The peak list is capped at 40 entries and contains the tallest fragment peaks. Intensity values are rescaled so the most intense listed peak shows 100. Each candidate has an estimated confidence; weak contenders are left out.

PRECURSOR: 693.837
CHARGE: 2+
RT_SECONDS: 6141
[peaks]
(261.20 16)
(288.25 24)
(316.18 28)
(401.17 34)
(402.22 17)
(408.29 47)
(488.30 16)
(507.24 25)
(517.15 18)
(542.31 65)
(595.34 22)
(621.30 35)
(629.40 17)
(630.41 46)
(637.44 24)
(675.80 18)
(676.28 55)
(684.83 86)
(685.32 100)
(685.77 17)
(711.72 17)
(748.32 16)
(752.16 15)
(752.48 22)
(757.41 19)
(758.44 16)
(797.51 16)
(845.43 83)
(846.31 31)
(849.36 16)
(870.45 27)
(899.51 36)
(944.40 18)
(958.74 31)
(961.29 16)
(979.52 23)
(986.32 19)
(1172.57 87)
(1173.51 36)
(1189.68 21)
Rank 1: ITADSFMNVFNK, 0.99
PTMs: none
Formula: C62H95N15O19S
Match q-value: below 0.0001
Neutral mass: 1385.659 Da
Stretches of unproven order: A3-D4, N11-K12
Annotated peaks: 261.20: y(2), 408.29: y(3), 507.24: y(4), 621.30: y(5), 752.48: y(6), 899.51: y(7), 986.32: y(8), 1172.57: y(10), 637.44: y(11)^2, 401.17: b(4), 488.30: b(5), 979.52: b(9), 748.32: b(7)-H2O, 685.32: p-H2O^2, 1173.51: y(10) M+1

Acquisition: Sample species: Prymnesium parvum. Experimental condition: strain: 12B1; material: lyophilized cell pellet; extract: tryptic peptides (urea/SDS lysate). Protein cleavage by trypsin. How were the spectra acquired? On Orbitrap Fusion, using CID. Fragment m/z values are accurate only to about 0.5.